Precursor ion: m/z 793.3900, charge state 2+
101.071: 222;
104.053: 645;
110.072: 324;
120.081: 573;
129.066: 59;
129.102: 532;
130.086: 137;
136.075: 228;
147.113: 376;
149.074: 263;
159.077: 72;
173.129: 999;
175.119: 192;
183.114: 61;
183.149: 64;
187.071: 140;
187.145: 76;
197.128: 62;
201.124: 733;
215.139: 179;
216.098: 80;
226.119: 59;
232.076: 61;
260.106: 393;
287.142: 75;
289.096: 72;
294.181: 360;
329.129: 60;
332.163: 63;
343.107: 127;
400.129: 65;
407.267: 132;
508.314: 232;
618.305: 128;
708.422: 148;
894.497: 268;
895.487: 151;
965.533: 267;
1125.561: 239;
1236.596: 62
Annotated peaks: y1 at 147.113 | y2 at 294.181 | y3 at 407.267 | y4 at 508.314 | y6 at 708.422 | y8 at 894.497 | y9 at 965.533 | y10 at 1125.561 | b2 at 201.124 | b3 at 332.163 | y1-H2O at 129.102 | y1-NH3 at 130.086 | y11-NH3 at 1236.596 | y11-H2O 2+ at 618.305 | b2-H2O at 183.114 | a2 at 173.129 | internal-AG at 129.066 | internal-GE-CO at 159.077 | internal-GE at 187.071 | internal-IT-CO at 187.145 | internal-IT-H2O at 197.128 | internal-IT at 215.139 | internal-C[Carbamidomethyl]A at 232.076 | internal-MQ at 260.106 | internal-QC[Carbamidomethyl] at 289.096 | imm. Q at 101.071 | imm. M at 104.053 | imm. F at 120.081
Peptide: SLMQC[Carbamidomethyl]AGESITLFK via the M+1 peak - probable, 90%
Modified residues: carbamidomethylation on C5
Chemical formula: C68H113N17O22S2
Share of listed intensity explained: 81%
Protein match: Serine-protein kinase ATM (ATM, Q13315)
Species: Homo sapiens
Precursor neutral mass: 1584.765 Da (M+1 peak)

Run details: Biological source: Homo sapiens. Sample details: material: peripheral blood mononuclear cells; treatment: untreated control; extract: nuclear proteins; method: Q Exactive LC-MS/MS. Peptides were produced with trypsin as the protease. Fragmentation: HCD.